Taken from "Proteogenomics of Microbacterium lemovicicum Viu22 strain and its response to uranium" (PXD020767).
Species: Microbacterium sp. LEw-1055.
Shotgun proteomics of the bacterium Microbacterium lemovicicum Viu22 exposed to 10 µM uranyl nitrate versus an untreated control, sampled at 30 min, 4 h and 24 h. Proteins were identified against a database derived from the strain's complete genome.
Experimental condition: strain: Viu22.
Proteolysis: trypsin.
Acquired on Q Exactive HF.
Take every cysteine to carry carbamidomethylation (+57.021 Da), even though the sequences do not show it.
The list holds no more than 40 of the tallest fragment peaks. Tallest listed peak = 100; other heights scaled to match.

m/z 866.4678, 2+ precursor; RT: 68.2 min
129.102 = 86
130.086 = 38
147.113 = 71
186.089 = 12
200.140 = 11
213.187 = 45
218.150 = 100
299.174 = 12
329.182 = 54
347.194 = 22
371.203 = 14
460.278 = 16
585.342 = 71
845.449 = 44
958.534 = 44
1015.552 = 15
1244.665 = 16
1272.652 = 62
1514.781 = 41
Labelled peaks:
y1	147.113
y2	218.150
y3	347.194
y4	460.278
b3	371.203
b5	585.342
b7	845.449
b8	958.534
b9	1015.552
b11	1272.652
b13	1514.781
y1-H2O	129.102
y1-NH3	130.086
y2-H2O	200.140
y3-H2O	329.182
a11	1244.665
int(GQ)	186.089
Peptide matches:
  VRDLTPYLGQEIEAK (prob. 0.99)
Mods: none | Theoretical neutral mass: 1730.9203 Da | Bond coverage: 9 of 14 | Neutral mass: 1730.921 Da